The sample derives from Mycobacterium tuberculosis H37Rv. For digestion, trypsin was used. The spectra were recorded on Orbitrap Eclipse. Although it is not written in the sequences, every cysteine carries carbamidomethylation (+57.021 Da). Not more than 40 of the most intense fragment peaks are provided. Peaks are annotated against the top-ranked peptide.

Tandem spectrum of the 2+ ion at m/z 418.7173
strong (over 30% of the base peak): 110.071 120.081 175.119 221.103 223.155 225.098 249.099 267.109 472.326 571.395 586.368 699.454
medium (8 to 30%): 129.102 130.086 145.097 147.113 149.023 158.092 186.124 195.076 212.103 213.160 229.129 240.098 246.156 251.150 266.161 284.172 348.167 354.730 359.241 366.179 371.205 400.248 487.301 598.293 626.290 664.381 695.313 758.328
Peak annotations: y1 at 175.119, y1-NH3 at 158.092, a2 at 186.124
Best candidate: NVVDAYR [0.60]
Probable co-eluting peptide: EHVLLAR, 2+, precursor 419.25. Ions: y2 at 246.156, b2 at 267.109, y3 at 359.241, b3 at 366.179, y4 at 472.326, y5 at 571.395